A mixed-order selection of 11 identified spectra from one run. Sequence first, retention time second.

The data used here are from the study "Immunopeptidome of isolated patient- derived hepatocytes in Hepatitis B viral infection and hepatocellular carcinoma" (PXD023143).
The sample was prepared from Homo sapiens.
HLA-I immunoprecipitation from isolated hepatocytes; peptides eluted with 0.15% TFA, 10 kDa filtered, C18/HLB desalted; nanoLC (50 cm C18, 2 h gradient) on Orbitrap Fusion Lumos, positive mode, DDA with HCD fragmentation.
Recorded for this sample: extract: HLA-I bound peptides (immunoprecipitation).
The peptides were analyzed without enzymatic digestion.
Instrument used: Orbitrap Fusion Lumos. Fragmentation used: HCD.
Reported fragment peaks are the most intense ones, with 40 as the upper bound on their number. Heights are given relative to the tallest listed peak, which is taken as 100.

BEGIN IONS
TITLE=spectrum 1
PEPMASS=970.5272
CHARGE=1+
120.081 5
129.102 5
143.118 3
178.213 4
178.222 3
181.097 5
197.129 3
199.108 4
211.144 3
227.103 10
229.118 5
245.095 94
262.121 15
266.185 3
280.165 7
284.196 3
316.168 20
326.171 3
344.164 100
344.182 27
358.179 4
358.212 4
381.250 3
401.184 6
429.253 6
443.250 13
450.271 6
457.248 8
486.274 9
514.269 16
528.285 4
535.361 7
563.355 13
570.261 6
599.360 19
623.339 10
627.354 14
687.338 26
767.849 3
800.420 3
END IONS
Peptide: GILPM(ox)VPEV (very high, 99%)
Ion assignments:
344.18	y3
687.34	y6
599.36	a6
627.35	b6
563.36	b6-CH4SO
443.25	y4
623.34	y6-CH4SO
229.12	y2-H2O
528.29	b5
284.20	b3
143.12	a2
800.42	y7
326.17	y3-H2O
381.25	b4
RT (min): 87.3

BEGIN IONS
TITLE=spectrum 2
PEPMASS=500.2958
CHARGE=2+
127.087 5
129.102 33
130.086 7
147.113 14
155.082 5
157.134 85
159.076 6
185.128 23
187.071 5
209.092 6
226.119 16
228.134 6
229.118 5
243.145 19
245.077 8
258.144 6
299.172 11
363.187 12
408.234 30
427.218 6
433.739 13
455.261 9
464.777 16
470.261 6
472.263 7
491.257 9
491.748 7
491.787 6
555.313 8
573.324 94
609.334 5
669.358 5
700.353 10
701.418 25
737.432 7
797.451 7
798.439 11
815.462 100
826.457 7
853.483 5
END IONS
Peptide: AINKPLSEK (very high, 99%)
Ion assignments:
815.46	y7
573.32	y5
157.13	a2
129.10	y1-H2O
408.23	y7++
701.42	y6
185.13	b2
243.15	internal NK
464.78	y8++
147.11	y1
363.19	y3
798.44	y7-NH3
299.17	b3
555.31	y5-H2O
130.09	y1-NH3
797.45	y7-H2O
427.22	internal PLSE
491.79	precursor-NH3++
228.13	internal IN
258.14	y2-H2O
853.48	b8
RT (min): 27.8

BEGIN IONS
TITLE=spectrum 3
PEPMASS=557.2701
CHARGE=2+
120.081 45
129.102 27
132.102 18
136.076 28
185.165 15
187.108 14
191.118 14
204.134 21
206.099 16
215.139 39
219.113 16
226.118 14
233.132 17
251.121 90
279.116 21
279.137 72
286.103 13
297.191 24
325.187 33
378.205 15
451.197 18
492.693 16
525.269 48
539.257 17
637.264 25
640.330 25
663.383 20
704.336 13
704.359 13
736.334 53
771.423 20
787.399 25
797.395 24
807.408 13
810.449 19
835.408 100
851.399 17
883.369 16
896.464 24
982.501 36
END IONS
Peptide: MFDKDVVM(ox)L (very high, 99%)
Ion assignments:
835.41	b7
251.12	a2
279.14	y2
736.33	b6
525.27	precursor-CH4SO++
120.08	imm. F
215.14	y2-CH4SO
637.26	b5
279.12	b2
771.42	y7-CH4SO
132.10	y1
378.21	y3
807.41	a7
RT (min): 71.0

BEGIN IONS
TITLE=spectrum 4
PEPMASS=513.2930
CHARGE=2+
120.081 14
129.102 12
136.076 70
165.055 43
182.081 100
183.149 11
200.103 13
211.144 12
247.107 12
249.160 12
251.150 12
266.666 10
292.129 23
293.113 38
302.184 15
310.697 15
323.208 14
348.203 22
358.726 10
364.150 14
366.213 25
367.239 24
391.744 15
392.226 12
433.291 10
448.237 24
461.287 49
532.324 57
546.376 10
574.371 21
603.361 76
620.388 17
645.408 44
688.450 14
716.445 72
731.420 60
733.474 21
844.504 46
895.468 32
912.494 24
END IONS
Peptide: IPLHLAAQY (very high, 99%)
Ion assignments:
182.08	y1
603.36	internal PLHLAA
716.45	b7
136.08	imm. Y
532.32	internal PLHLA
461.29	b4
844.50	b8
645.41	b6
293.11	y2-NH3
895.47	y8-NH3
448.24	y8-NH3++
912.49	y8
292.13	y2-H2O
348.20	internal PLH
574.37	b5
364.15	y3-NH3
323.21	b6++
688.45	a7
200.10	internal AQ
211.14	b2
251.15	internal LH
183.15	a2
546.38	a5
433.29	a4
358.73	b7++
RT (min): 65.2

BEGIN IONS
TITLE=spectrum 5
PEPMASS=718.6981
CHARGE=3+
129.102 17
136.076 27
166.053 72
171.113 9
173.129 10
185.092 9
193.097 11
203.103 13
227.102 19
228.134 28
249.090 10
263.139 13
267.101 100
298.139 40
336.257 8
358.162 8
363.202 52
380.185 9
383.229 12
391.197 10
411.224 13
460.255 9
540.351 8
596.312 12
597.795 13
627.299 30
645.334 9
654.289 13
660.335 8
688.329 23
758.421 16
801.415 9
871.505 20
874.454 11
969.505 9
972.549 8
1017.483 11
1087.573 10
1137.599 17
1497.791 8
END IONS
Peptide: LGGYPEAITDPAYKGQILTM(ox) (very high, 99%)
Ion assignments:
267.10	y2
166.05	y1
363.20	a4
298.14	internal PEA
627.30	internal PEAITD
228.13	b3
136.08	imm. Y
688.33	b7
227.10	internal PE
1137.60	y10
411.22	internal PEAI
203.10	y2-CH4SO
1017.48	b10
249.09	y2-H2O
391.20	b4
380.19	y3
969.51	y8
171.11	b2
460.26	internal PAYK
801.42	b8
645.33	internal PAYKGQ
660.34	y6-H2O
RT (min): 74.2

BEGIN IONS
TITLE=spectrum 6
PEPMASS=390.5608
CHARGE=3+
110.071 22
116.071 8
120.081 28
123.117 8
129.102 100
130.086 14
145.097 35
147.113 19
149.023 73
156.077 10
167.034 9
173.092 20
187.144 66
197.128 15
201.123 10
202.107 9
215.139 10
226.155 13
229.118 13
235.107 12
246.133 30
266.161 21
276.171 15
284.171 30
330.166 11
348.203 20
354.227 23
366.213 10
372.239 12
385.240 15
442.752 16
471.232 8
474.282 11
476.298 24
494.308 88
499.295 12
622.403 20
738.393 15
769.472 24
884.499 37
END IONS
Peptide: ATLDFKPLHK (very high, 99%)
Ion assignments:
129.10	y1-H2O
494.31	y4
187.14	internal TL-CO
884.50	y7
145.10	a2
284.17	y2
120.08	imm. F
769.47	y6
476.30	y4-H2O
110.07	imm. H
266.16	y2-H2O
348.20	internal PLH
622.40	y5
173.09	b2
147.11	y1
442.75	y7++
385.24	y6++
197.13	internal TL-H2O
276.17	internal FK
130.09	y1-NH3
229.12	internal LD
226.16	internal KP
499.30	y8++
330.17	internal TLD
215.14	internal TL
201.12	internal LD-CO
RT (min): 48.4

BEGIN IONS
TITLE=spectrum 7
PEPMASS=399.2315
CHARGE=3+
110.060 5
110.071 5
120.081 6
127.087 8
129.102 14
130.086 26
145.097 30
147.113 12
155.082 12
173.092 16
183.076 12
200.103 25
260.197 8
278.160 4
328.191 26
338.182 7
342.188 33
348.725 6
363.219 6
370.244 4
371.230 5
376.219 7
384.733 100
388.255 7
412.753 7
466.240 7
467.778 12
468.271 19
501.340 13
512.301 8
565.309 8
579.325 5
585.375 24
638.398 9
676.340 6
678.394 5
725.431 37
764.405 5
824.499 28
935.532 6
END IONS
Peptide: ATAQVSHLQLK (very high, 99%)
Ion assignments:
725.43	y6
145.10	a2
824.50	y7
130.09	y1-NH3
200.10	internal AQ
468.27	y8-NH3++
173.09	b2
129.10	y1-H2O
501.34	y4
467.78	y8-H2O++
147.11	y1
155.08	b2-H2O
638.40	y5
512.30	y9++
260.20	y2
466.24	internal SHLQ
412.75	y7++
388.26	y3
338.18	internal SHL
363.22	y6++
935.53	y8-NH3
110.07	imm. H
371.23	y3-NH3
370.24	y3-H2O
RT (min): 41.3

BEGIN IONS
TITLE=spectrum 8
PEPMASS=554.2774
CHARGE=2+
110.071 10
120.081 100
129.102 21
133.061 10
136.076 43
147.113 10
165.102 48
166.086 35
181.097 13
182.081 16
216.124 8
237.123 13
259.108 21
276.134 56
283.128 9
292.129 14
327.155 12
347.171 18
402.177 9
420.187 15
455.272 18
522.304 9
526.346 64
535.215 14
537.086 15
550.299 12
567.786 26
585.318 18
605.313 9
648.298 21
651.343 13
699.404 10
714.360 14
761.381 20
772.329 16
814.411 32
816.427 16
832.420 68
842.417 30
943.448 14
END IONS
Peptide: FQAILDHTY (very high, 99%)
Ion assignments:
120.08	imm. F
832.42	y7
276.13	b2
136.08	imm. Y
814.41	y7-H2O
259.11	b2-NH3
648.30	y5
761.38	y6
347.17	b3
182.08	y1
420.19	y3
535.22	y4
943.45	y8-NH3
110.07	imm. H
402.18	y3-H2O
283.13	y2
RT (min): 64.6

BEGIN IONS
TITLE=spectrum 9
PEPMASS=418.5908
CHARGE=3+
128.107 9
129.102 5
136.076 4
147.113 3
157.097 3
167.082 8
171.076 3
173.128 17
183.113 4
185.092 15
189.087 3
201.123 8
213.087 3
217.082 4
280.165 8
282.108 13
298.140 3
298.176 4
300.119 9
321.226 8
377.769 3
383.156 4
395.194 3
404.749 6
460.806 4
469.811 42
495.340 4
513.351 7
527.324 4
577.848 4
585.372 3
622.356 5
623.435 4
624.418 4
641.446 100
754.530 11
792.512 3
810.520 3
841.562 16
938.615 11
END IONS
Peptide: VTDPSIPIRKK (very high, 99%)
Ion assignments:
641.45	y5
469.81	y8++
173.13	a2
841.56	y7
185.09	internal PS
282.11	internal DPS-H2O
754.53	y6
938.62	y8
300.12	internal DPS
280.17	internal PSI-H2O
201.12	b2
167.08	internal PS-H2O
321.23	y5++
129.10	y1-H2O
624.42	y5-NH3
298.18	internal PSI
527.32	y9++
495.34	internal PIRK
577.85	y10++
460.81	y8-H2O++
217.08	internal TD
183.11	b2-H2O
147.11	y1
157.10	internal PS-CO
298.14	b3-H2O
395.19	b4-H2O
213.09	internal DP
189.09	internal TD-CO
377.77	y6++
RT (min): 36.7

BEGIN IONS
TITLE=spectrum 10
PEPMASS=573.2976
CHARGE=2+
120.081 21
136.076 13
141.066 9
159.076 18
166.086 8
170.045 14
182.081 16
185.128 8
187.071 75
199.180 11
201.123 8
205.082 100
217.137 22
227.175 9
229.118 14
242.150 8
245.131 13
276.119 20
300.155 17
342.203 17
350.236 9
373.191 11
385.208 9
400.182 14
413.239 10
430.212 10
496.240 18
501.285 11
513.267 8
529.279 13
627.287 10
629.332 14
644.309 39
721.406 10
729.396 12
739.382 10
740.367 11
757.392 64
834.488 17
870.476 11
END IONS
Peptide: MLQGVDLLADA (very high, 99%)
Ion assignments:
205.08	y2
187.07	y2-H2O
757.39	b7
644.31	b6
217.14	a2
276.12	y3
342.20	internal DLL
300.16	internal LAD
400.18	internal QGVD
229.12	internal DL
529.28	b5
245.13	b2
729.40	a7
373.19	b3
870.48	b8
501.29	a5
199.18	internal LL-CO
740.37	b7-NH3
739.38	b7-H2O
430.21	b4
627.29	b6-NH3
413.24	internal DLLA
227.18	internal LL
385.21	internal GVDL
242.15	internal LQ
201.12	internal DL-CO
185.13	internal LA
RT (min): 89.4

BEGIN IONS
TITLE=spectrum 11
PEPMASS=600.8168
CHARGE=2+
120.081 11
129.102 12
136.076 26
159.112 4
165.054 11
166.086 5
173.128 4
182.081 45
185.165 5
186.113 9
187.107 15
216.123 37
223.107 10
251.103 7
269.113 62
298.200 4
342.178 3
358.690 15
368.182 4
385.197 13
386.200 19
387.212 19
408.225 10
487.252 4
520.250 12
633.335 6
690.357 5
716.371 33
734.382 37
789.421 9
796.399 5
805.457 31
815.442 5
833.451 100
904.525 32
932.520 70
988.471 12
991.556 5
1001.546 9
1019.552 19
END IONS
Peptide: RTFDLTVVSY (very high, 99%)
Ion assignments:
833.45	b7
932.52	b8
269.11	y2
182.08	y1
734.38	b6
716.37	b6-H2O
904.53	a8
805.46	a7
136.08	imm. Y
387.21	b3-H2O
1019.55	b9
358.69	b6-H2O++
187.11	internal VS
520.25	b4
120.08	imm. F
408.23	b7-H2O++
1001.55	b9-H2O
251.10	y2-H2O
633.34	b5
815.44	b7-H2O
991.56	a9
368.18	y3
159.11	internal VS-CO
RT (min): 74.6